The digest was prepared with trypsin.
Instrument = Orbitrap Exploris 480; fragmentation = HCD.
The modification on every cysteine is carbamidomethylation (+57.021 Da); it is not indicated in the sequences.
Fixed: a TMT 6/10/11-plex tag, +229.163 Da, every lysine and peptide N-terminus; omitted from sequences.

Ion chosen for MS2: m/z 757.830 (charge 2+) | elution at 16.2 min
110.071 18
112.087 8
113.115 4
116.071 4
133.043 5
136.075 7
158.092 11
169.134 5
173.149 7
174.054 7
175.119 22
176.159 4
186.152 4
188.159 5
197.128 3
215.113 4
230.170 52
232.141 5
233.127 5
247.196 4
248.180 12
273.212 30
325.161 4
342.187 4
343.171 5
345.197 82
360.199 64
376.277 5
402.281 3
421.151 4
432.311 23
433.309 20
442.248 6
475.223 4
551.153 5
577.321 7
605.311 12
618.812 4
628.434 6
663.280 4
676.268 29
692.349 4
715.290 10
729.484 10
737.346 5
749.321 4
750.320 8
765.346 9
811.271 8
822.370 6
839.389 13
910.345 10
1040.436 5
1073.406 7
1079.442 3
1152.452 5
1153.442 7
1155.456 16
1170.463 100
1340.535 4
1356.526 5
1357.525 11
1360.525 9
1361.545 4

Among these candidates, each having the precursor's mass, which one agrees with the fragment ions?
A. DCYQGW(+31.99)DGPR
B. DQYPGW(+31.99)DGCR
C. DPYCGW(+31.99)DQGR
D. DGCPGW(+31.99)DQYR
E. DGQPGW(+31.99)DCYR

The answer is C. Matched b and y ions stand at 4 for A, 4 for B, 16 for C, 4 for D and 4 for E.

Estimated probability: 0.90
What each peak is: 175.119 is y1, 232.141 is y2, 360.199 is y3, 475.223 is y4, 750.320 is y6, 910.345 is y7, 1073.406 is y8, 1170.463 is y9, 345.197 is b1, 442.248 is b2, 605.311 is b3, 765.346 is b4, 822.370 is b5, 1040.436 is b6, 1155.456 is b7, 1340.535 is b9, 158.092 is y1-NH3, 215.113 is y2-NH3, 342.187 is y3-H2O, 343.171 is y3-NH3, 676.268 is y5-NH3, 1152.452 is y9-H2O, 1153.442 is y9-NH3, 577.321 is a3, 737.346 is a4, 749.321 is parent-NH3++, 421.151 is internal PYC, 551.153 is internal CGW(+31.99)D, 811.271 is internal PYCGW(+31.99)D, 112.087 is immonium R-NH3, 133.043 is immonium C(cam), 136.075 is immonium Y, 230.170 is cleaved tag